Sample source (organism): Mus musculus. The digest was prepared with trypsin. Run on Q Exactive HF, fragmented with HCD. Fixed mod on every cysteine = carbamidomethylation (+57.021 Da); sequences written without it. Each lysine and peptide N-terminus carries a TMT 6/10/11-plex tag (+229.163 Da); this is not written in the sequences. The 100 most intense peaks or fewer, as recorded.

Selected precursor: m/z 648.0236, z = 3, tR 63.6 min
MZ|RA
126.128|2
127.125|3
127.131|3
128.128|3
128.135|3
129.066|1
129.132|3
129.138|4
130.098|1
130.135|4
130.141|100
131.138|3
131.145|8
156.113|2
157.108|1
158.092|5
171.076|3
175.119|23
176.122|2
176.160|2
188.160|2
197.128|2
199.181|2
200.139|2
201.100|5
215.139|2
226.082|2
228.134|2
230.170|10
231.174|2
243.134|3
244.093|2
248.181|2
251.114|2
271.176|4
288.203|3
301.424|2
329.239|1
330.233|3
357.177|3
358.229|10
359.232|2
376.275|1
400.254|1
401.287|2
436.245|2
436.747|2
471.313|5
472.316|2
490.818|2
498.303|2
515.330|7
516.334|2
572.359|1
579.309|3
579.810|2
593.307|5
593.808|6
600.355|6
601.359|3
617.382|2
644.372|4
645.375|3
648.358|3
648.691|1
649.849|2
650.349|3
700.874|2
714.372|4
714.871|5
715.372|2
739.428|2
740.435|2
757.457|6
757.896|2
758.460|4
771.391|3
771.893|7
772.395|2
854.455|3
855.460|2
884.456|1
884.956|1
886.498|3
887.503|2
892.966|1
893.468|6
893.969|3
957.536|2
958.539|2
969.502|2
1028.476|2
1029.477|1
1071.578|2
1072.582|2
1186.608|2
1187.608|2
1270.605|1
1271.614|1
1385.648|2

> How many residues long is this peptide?
Residues: 14.

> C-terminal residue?
Arginine, R.

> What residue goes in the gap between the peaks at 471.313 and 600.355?
Measured gap 129.042 versus residue mass 129.043: a match to glutamate (E).

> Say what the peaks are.
175.119 -> y1 +R; 288.203 -> y2 +I; 401.287 -> y3 +L; 515.330 -> y4 +N; 644.372 -> y5 +E; 757.457 -> y6 +L; 886.498 -> y7 +E; 957.536 -> y8 +A; 1071.578 -> y9 +N; 1186.608 -> y10 +D; 593.808 -> y10^2; 358.229 -> b1 +Q; 471.313 -> b2 +L; 600.355 -> b3 +E; 436.245 -> b5^2 +RD; 593.307 -> b8^2 +NAE; 649.849 -> b9^2 +L; 714.372 -> b10^2 +E; 771.391 -> b11^2 +N; 157.108 -> y1-18; 158.092 -> y1-17; 271.176 -> y2-17; 498.303 -> y4-17; 739.428 -> b4-17; 854.455 -> b5-17; 330.233 -> a1; 572.359 -> a3; 200.139 -> internal-NL-28; 215.139 -> internal-LE-28; 226.082 -> internal-EN-18; 228.134 -> internal-NL; 243.134 -> internal-LE; 244.093 -> internal-EN; 357.177 -> internal-LEN; 230.170 -> tag ion; 126.128 -> tag reporter; 127.125 -> tag reporter; 127.131 -> tag reporter; 128.128 -> tag reporter; 128.135 -> tag reporter; 129.132 -> tag reporter; 129.138 -> tag reporter; 130.135 -> tag reporter; 130.141 -> tag reporter; 131.138 -> tag reporter; 131.145 -> tag reporter; 176.122 -> y1 13C; 231.174 -> tag ion 13C; 359.232 -> b1 13C; 436.747 -> b5^2 13C; 472.316 -> b2 13C; 516.334 -> y4 13C; 601.359 -> b3 13C; 645.375 -> y5 13C; 650.349 -> b9^2 13C; 714.871 -> b10^2 13C; 715.372 -> b10^2 13C2; 740.435 -> b4-17 13C; 758.460 -> y6 13C; 855.460 -> b5-17 13C; 887.503 -> y7 13C; 958.539 -> y8 13C; 1072.582 -> y9 13C; 1187.608 -> y10 13C

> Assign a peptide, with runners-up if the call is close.
#1 QLERDNAELENLIR - 99%

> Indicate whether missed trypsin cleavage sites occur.
Missed sites: 1, after R4.

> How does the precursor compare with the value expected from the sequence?
Theoretical m/z 648.0234; mass error +0.4 ppm.

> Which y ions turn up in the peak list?
y1, y2, y3, y4, y5, y6, y7, y8, y9 and y10.